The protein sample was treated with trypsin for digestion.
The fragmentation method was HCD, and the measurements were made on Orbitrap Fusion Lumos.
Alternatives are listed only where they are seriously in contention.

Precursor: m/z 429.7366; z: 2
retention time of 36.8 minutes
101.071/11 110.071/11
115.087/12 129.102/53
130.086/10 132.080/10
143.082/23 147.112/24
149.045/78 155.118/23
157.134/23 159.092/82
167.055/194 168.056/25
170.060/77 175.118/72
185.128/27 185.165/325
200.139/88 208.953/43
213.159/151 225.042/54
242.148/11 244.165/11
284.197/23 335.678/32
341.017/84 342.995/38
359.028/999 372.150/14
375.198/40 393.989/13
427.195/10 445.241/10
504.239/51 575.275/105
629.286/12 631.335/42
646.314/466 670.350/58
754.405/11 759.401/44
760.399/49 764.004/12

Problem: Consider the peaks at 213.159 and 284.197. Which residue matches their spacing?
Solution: gap=71.038; residue=alanine (A); residue mass=71.037

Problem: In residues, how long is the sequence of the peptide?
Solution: Peptide length = 8 residues.

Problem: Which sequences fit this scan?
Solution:
1) VLAAEAER, 99%

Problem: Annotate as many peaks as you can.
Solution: [(646.314, "y6+"), (185.165, "a2+"), (213.159, "b2+"), (575.275, "y5+"), (175.118, "y1+"), (504.239, "y4+"), (759.401, "y7+"), (375.198, "y3+"), (284.197, "b3+"), (629.286, "y6-NH3+")]

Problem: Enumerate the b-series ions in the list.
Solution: b2 and b3.

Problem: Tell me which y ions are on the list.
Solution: y1, y3, y4, y5, y6 and y7.

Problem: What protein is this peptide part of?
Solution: General transcription factor II-I (Gtf2i, Q9ESZ8), residues 199 to 206.

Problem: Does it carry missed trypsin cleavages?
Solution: No site was missed.